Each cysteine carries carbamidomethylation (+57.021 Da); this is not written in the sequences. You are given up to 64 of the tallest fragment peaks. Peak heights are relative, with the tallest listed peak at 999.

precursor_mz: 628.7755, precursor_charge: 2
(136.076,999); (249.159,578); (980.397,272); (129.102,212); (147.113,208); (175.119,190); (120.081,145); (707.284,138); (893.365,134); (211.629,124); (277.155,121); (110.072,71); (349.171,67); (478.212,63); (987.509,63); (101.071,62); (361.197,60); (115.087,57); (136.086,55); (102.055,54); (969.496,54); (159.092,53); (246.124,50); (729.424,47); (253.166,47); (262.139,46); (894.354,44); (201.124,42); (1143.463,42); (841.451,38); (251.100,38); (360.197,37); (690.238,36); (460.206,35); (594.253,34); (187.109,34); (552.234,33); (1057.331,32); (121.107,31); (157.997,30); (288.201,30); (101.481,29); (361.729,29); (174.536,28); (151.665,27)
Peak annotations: y1 at 147.113, y2 at 262.139, y3 at 349.171, y4 at 478.212, y6 at 707.284, y7 at 893.365, y8 at 980.397, y9 at 1143.463, b2 at 277.155, y1-H2O at 129.102, y4-H2O at 460.206, a2 at 249.159, immonium E at 102.055, immonium Y at 136.076, immonium W at 159.092
Top hit: LYSWNDESDK
Reliability: 99%
Other candidates: n/a
Mods: none
Theoretical neutral mass: 1255.5357 Da
Error: +0.6 ppm
Explained intensity: 65%
Cleavages seen: 8 of 9
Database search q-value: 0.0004

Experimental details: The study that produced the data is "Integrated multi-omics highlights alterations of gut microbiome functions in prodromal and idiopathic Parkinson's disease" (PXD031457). The sample: organism: human gut metagenome; material: feces. Cleaved with trypsin. The instrument in this experiment was Q Exactive HF.